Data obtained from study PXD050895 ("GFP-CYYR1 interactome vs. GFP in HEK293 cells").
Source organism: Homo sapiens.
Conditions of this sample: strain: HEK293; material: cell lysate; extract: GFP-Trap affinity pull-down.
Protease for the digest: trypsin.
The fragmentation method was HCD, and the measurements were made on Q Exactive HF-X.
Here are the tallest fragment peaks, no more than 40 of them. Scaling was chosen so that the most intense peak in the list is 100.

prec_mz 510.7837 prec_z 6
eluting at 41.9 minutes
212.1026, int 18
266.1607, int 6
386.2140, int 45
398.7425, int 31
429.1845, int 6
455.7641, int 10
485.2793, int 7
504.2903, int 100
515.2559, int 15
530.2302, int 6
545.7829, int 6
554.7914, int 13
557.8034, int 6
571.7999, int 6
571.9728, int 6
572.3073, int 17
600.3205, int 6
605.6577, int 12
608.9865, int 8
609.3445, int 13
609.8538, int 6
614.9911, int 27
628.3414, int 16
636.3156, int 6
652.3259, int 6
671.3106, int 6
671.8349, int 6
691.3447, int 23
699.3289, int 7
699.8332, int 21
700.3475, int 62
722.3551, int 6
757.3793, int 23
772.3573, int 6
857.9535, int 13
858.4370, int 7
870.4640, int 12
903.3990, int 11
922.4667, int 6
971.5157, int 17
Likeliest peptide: TGTVARDPVQDHRPLAQPLPNPSAPLRR
Reliability: 0.60
Fragment ions:
* 266.1607 = y7 3+
* 398.7425 = y7 2+
* 455.7641 = y8 2+
* 504.2903 = y9 2+
* 572.3073 = b16 3+
* 614.9911 = b17 3+
* 757.3793 = b14-NH3 2+
* 857.9535 = b16 2+
Further peaks fit a co-eluting peptide: MGAYHTIELEPNR (3+, m/z 510.92): y3 386.2140, y4 515.2559, y5 628.3414, y7 870.4640, b8 903.3990, y8 971.5157